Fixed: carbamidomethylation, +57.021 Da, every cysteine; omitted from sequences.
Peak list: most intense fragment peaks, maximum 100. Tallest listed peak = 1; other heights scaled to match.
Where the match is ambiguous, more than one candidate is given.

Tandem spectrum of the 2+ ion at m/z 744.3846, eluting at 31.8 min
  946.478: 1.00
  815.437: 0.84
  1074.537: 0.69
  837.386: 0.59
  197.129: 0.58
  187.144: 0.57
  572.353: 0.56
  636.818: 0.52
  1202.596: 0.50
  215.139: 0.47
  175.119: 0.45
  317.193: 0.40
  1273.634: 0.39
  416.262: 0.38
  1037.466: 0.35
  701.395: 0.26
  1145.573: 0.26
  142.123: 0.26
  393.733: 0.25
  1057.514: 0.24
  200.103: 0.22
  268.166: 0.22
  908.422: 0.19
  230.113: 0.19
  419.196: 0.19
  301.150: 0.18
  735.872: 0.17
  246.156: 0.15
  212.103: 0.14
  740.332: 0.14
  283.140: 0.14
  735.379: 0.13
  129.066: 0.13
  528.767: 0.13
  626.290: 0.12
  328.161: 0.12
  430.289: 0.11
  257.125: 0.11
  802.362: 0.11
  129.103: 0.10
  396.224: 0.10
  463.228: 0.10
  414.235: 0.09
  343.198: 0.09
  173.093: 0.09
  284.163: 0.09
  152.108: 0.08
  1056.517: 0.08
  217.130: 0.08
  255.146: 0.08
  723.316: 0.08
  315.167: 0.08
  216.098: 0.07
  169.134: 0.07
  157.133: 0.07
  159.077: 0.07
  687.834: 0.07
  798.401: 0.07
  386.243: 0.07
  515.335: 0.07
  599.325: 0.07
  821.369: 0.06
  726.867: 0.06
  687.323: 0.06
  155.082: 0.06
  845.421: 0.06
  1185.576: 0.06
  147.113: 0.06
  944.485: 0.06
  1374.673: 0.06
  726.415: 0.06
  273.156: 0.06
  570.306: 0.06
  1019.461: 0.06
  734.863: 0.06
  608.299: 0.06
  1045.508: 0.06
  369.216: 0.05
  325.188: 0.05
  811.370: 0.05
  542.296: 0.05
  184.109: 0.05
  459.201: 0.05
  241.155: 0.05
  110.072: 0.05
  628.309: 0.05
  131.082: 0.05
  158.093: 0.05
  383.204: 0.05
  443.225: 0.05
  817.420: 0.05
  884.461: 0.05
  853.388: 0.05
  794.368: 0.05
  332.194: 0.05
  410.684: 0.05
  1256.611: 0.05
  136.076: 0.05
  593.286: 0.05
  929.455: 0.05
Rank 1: LTAGAQMNEGVVAAR (near certain)
Modifications: none; Molecular formula: C61H106N20O21S; Theoretical neutral mass: 1486.7562 Da; Error: -1.1 ppm; Bonds covered: 14 of 14; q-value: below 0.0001; From protein: Dihydroorotase (pyrC, Q0RF78); Position in protein: 187-201; Observed mass: 1486.755 Da
Peak labels:
mz,ion
129.07,internal-AG
155.08,internal-TA-H2O
158.09,y1-NH3
173.09,internal-TA
175.12,y1
187.14,a2
197.13,b2-H2O
200.10,internal-AQ
212.10,internal-TAG-H2O
215.14,b2
230.11,internal-TAG
246.16,y2
257.13,internal-GAQ
268.17,b3-H2O
301.15,internal-TAGA
317.19,y3
325.19,b4-H2O
328.16,internal-AGAQ
343.20,b4
386.24,a5
396.22,b5-H2O
414.24,b5
416.26,y4
515.34,y5
528.77,y10-H2O++
542.30,b6
572.35,y6
593.29,y12-NH3++
628.31,y13-H2O++
701.40,y7
735.38,p-H2O++
735.87,p-NH3++
815.44,y8
929.46,y9-NH3
946.48,y9
1056.52,y10-H2O
1057.51,y10-NH3
1074.54,y10
1145.57,y11
1185.58,y12-NH3
1202.60,y12
1256.61,y13-NH3
1273.63,y13
1374.67,y14

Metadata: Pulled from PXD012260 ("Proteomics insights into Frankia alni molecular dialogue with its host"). Material from Frankia alni ACN14a was analysed. Recorded for this sample: strain: ACN14a. The proteins underwent trypsin digestion. The mass spectrometer used for acquisition was Q Exactive.